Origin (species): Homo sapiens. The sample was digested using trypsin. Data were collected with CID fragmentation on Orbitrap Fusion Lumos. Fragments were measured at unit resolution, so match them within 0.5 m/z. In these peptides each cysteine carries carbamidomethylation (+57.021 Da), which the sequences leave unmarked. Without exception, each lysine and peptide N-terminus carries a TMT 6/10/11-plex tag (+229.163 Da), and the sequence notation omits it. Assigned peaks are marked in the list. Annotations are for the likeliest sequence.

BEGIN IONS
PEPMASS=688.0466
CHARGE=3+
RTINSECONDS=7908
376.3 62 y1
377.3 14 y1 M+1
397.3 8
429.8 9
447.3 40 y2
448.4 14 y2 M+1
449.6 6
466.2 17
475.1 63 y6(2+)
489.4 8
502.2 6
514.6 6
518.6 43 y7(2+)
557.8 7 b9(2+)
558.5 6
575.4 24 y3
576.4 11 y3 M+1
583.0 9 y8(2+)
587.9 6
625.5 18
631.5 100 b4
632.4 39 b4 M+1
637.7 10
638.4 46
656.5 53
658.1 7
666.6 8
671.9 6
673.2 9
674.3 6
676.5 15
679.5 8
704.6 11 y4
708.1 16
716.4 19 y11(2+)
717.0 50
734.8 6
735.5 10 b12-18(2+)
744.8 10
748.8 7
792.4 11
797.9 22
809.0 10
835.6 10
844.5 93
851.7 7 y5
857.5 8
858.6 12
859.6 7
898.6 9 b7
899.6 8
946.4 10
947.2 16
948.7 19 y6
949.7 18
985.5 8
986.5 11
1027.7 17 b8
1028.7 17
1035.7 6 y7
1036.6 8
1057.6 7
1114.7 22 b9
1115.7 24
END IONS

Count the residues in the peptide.
It has 15 residues.

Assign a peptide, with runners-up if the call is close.
SNSIPGIESPFEQAK (confidence 99%)

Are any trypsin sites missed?
Missed sites: 0.

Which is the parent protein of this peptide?
X-ray repair cross-complementing protein 5 (XRCC5, P13010), residues 21 to 35.

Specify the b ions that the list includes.
b4, b7, b8 and b9.

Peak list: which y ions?
y1, y2, y3, y4, y5, y6, y7, y8 and y11.